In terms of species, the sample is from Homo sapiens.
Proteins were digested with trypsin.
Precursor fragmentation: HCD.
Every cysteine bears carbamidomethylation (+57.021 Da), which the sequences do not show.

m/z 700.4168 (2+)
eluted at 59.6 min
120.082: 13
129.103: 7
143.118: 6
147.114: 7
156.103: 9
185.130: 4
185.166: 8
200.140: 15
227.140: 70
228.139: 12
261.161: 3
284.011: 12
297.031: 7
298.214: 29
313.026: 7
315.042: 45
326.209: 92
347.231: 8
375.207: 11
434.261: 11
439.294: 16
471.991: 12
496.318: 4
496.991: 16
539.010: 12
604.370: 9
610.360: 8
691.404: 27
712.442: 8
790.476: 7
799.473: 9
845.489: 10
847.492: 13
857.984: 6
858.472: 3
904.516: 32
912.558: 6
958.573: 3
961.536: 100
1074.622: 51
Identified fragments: 147.114 y1, 347.231 y3, 434.261 y4, 604.370 y6, 691.404 y7, 790.476 y8, 847.492 y9, 904.516 y10, 961.536 y11, 1074.622 y12, 156.103 b1, 227.140 b2, 326.209 b3, 439.294 b4, 496.318 b5, 610.360 b7, 129.103 y1-H2O, 298.214 a3
Call: [+42.0106]-IAVIGGGVSGLSSIK - 0.99
Modified residues: acetylation on the N-terminus | Calculated monoisotopic mass: 1398.8082 Da | Mass error: +7.7 ppm | Bond coverage: 12 of 14 | Protein: Flavin-containing monooxygenase 5 (FMO5, P49326)